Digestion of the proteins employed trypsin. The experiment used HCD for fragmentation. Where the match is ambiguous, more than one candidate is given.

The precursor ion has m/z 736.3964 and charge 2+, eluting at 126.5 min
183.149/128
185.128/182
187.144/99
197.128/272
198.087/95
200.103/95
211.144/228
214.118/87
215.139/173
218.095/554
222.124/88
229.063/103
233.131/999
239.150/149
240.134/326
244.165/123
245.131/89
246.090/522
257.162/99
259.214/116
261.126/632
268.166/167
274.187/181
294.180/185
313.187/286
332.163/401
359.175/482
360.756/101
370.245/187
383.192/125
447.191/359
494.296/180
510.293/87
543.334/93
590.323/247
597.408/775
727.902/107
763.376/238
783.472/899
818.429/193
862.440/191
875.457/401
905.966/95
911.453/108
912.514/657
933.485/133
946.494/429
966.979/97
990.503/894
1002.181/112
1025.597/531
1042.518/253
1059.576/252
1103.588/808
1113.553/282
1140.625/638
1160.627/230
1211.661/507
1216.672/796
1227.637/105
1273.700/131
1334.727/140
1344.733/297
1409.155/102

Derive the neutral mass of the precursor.
Take the m/z, subtract 1.00728, multiply what remains by 2, and you get 1470.778 Da.

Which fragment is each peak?
mz,ion
274.187,y2 +VR
597.408,y5 +PLI
783.472,y7 +GE
912.514,y8 +E
1025.597,y9 +L
1140.625,y10 +D
1211.661,y11 +A
261.126,b2 +M(+15.99)L
332.163,b3 +A
447.191,b4 +D
257.162,y2-NH3
370.245,y3-NH3
197.128,b2-CH4SO
268.166,b3-CH4SO
383.192,b4-CH4SO
233.131,a2

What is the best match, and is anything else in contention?
M(+15.99)LADLEGEPLIVR, firm

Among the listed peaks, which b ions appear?
b2, b3 and b4.

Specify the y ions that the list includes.
y2, y5, y7, y8, y9, y10 and y11.